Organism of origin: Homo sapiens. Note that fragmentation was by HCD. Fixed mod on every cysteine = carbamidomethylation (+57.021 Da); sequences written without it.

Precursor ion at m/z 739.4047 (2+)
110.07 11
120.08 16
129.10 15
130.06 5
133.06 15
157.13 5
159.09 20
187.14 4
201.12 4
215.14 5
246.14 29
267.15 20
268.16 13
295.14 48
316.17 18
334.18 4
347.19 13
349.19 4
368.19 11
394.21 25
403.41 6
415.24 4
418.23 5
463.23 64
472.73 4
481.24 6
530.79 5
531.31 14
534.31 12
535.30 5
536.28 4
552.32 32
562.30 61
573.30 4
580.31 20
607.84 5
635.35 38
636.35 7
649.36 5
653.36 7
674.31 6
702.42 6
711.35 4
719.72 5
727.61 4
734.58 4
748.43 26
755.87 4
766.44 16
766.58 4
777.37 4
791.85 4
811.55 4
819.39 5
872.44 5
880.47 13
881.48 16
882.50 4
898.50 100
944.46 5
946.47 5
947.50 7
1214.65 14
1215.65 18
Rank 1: FFVSVPGNVLATLN 0.99
Chemical formula: C70H108N16O19 | Matched intensity: 65% | Source protein: C-Jun-amino-terminal kinase-interacting protein 3 (MAPK8IP3, Q9UPT6) | Position in protein: 1241-1254 | Order not fixed by the main ion series: P6-V9
Assigned peaks: 898.50 y9+, 463.23 b4-H2O+, 562.30 b5-H2O+, 295.14 b2+, 552.32 a5+, 246.14 y2+, 394.21 b3+, 267.15 a2+, 580.31 b5+, 1215.65 b12-NH3+, 316.17 int(FVS-H2O), 120.08 imm F, 881.48 y9-NH3+, 133.06 y1+, 531.31 y5+, 1214.65 b12-H2O+, 347.19 y3+, 368.19 int(VPGN), 947.50 b9+, 481.24 b4+, 418.23 y4+, 215.14 int(TL), 187.14 int(TL-CO), 334.18 int(FVS)